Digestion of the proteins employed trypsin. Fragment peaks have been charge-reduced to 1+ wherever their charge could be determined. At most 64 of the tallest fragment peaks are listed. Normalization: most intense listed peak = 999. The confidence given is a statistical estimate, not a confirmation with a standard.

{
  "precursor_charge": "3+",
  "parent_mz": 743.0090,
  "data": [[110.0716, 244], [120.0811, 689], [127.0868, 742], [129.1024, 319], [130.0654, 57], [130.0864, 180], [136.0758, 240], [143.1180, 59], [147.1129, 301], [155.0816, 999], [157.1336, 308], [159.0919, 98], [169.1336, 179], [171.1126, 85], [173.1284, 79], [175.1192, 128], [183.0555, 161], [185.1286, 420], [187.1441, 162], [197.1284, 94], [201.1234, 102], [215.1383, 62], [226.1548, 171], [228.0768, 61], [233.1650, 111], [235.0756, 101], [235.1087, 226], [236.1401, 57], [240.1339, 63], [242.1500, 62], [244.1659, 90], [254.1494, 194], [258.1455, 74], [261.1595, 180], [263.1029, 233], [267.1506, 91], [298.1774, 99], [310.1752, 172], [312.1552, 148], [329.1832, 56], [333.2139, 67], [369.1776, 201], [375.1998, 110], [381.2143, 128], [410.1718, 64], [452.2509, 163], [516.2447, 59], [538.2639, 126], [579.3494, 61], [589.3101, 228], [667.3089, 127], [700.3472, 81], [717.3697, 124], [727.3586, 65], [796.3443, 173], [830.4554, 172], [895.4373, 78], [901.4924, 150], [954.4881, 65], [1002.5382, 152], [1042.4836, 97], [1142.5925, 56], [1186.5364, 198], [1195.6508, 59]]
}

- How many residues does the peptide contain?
  The peptide is 20 residues long.

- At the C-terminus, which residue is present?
  Lysine (K).

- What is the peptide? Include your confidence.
  GPVDFFDENGM(ox)TALQHAAYK (99%)

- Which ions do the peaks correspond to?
  110.07 immonium H; 120.08 immonium F; 127.09 a2; 129.10 y1-H2O; 130.09 y1-NH3; 136.08 immonium Y; 147.11 y1; 155.08 b2; 157.13 internal AL-CO; 169.13 internal PV-CO; 185.13 internal AL; 197.13 internal PV; 226.15 a3; 235.11 internal AY; 236.14 b3-H2O; 242.15 internal LQ; 254.15 b3; 263.10 internal DF; 310.18 y2; 312.16 internal PVD; 369.18 b4; 381.21 y3; 410.17 internal DFF; 452.25 y4; 516.24 b5; 589.31 y5; 700.35 y6-NH3; 717.37 y6; 830.46 y7; 901.49 y8; 1002.54 y9; 1142.59 y11-CH4SO

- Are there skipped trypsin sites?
  None present.

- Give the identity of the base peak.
  The peak at m/z 155.0816 belongs to b2, i.e. the first 2 residues (GP), charge 1+.

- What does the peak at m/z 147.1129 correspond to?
  m/z 147.1129 is labelled y1, which refers to the last residue (K), charge 1+.